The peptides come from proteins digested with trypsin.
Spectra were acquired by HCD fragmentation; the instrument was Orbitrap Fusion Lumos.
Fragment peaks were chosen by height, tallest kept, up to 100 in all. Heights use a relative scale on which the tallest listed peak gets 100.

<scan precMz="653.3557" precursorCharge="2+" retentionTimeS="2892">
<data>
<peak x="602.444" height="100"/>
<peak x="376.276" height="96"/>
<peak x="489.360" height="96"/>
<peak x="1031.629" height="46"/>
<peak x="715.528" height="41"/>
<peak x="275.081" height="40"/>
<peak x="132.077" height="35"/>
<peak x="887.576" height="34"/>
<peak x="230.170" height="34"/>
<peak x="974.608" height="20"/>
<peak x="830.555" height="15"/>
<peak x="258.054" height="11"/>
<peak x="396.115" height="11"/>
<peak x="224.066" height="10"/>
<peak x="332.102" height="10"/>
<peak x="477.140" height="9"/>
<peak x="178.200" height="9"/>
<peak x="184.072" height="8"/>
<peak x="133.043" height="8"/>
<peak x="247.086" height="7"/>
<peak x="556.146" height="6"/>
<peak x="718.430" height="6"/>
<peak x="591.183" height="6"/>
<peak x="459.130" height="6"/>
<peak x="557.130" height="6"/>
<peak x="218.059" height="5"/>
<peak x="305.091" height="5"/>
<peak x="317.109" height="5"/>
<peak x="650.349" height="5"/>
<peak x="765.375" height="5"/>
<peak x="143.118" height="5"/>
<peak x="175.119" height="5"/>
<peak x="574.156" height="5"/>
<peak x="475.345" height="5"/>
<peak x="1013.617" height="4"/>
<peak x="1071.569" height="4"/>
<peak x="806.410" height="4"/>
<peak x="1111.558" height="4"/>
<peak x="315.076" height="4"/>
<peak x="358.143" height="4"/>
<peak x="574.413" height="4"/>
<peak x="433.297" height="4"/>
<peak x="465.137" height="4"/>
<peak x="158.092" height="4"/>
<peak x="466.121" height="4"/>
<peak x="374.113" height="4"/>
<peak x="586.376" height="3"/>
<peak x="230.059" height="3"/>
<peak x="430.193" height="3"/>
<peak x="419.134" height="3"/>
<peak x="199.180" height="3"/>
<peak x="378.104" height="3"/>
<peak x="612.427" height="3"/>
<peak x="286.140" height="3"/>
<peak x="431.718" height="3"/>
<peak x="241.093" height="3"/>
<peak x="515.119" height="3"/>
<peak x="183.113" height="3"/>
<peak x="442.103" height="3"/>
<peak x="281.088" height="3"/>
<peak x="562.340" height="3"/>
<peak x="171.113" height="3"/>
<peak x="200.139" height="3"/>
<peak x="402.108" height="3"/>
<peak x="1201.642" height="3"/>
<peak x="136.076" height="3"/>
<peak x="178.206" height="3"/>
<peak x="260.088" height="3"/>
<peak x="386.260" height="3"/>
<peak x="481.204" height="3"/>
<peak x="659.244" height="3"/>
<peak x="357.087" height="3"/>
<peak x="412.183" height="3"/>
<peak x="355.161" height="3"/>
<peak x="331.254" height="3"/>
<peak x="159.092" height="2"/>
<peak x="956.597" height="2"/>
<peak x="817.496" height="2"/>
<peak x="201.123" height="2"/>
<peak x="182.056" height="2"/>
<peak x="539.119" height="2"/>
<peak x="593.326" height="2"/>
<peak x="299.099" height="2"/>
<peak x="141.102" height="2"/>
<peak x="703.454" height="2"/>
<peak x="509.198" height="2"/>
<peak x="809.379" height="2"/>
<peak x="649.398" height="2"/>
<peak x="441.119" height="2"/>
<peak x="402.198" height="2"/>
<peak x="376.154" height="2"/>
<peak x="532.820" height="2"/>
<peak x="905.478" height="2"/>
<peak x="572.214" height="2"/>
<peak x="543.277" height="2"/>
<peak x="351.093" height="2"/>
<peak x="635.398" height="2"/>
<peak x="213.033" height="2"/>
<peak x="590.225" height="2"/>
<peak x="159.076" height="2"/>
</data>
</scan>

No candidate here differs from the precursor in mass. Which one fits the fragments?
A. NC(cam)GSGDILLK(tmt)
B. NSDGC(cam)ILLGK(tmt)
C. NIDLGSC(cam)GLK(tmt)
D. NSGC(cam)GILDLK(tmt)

Answer: A, NC(cam)GSGDILLK(tmt). Matches among the b and y ions: 12 for A, 3 for B, 2 for C and 5 for D.

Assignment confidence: firm
Matched peaks:
  133.04 immonium C(cam)
  218.06 int C(cam)G
  230.17 intact tag
  247.09 a2
  258.05 b2-NH3
  260.09 int SGD
  275.08 b2
  286.14 int GDI
  305.09 int C(cam)GS
  315.08 b3-NH3
  317.11 int GSGD
  332.10 b3
  376.28 y1
  402.11 b4-NH3
  419.13 b4
  459.13 b5-NH3
  489.36 y2
  574.16 b6-NH3
  591.18 b6
  602.44 y3
  715.53 y4
  830.56 y5
  887.58 y6
  956.60 y7-H2O
  974.61 y7
  1013.62 y8-H2O
  1031.63 y8